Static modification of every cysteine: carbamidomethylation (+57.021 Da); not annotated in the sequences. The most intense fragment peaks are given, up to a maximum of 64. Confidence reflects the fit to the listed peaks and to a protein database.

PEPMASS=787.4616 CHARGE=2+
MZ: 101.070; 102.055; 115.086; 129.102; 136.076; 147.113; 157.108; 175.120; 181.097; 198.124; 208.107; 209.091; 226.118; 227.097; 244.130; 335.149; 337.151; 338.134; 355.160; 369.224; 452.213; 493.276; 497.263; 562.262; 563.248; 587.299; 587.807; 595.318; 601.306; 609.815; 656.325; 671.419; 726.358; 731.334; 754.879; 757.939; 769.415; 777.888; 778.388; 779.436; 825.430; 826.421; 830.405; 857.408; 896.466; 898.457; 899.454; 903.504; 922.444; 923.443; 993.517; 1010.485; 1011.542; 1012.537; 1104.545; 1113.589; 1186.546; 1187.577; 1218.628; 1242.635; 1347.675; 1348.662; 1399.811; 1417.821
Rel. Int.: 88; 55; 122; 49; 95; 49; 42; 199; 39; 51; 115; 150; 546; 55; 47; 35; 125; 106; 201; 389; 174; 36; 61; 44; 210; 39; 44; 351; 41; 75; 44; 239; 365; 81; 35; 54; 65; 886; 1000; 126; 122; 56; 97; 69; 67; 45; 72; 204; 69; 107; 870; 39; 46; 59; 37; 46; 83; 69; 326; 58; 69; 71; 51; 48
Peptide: RPLPVPQDGQVLVR (90%)
PTMs: none; Formula: C70H120N22O19; Precursor mass error: -0.9 ppm; Intensity explained: 10%; Cleavages seen: 3 of 13; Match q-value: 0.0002; Measured neutral mass: 1572.909 Da
Fragment ions: Imm-Q at 101.07, y1-18 at 157.11, y1 at 175.12, y6 at 671.42, y7-17 at 769.42, b8 at 903.50, b13 at 1399.81, y13 at 1417.82
Apparently also in the isolation window: QPEPQPAVMPEPPR [z=2] - b2 at 226.12, b3 at 355.16, y3 at 369.22, b4 at 452.21, y5 at 595.32, y6 at 726.36, y7 at 825.43, y8 at 896.47, y9 at 993.52, y11 at 1218.63, y12 at 1347.68

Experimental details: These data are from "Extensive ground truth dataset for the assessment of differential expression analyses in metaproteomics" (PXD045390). Enzyme: trypsin. Run on Orbitrap Exploris 480, fragmented with HCD.